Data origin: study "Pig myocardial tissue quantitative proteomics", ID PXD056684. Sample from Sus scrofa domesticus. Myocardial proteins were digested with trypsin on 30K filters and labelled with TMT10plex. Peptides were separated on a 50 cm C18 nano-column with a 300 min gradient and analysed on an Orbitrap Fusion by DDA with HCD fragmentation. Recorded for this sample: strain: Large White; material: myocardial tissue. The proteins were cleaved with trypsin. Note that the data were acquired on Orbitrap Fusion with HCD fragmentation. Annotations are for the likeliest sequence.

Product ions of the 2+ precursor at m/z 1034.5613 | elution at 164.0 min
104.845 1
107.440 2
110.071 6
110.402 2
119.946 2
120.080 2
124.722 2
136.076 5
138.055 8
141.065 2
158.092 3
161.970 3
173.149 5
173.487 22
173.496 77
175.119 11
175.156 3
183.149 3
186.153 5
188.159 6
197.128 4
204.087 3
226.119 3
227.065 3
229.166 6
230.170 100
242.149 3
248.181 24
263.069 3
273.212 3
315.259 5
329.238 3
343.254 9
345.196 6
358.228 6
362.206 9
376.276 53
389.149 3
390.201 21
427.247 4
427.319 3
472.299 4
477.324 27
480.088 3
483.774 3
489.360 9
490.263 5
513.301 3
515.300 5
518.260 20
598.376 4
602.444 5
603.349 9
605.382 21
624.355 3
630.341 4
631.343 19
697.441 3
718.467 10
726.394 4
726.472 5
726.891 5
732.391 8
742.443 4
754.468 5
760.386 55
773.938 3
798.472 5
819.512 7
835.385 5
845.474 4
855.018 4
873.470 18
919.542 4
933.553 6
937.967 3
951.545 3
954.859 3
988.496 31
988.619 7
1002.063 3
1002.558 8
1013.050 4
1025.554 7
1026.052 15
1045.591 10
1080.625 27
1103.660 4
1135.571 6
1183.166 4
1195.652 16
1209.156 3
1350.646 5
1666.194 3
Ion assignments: 120.080 (imm. F) | 230.170 (whole tag) | 242.149 (QL internal) | 362.206 (a1) | 376.276 (y1) | 390.201 (b1) | 477.324 (y2) | 490.263 (a2) | 518.260 (b2) | 603.349 (a3) | 605.382 (y3) | 631.343 (b3) | 718.467 (y4) | 732.391 (a4) | 760.386 (b4) | 819.512 (y5) | 845.474 (a5) | 873.470 (b5) | 933.553 (y6) | 988.496 (b6) | 1025.554 (p-18(2+)) | 1026.052 (p-17(2+)) | 1080.625 (y7) | 1135.571 (b7) | 1195.652 (y8) | 1350.646 (b9)
Rank 1: (+229.16)-C(+57.02)QLEIN(+0.98)FNTLQTK(+229.16) (confident, 99%)
Formula: C85[13C]8H152N20[15N]2O28S
Calculated mass: 2067.1076 Da
Mass error: +0.2 ppm
Intensity explained: 56%
Source protein: Actinin, alpha 4 (ACTN4, A0A0B8S0C5)
Residues: 351-363
Order not shown by the fragments: none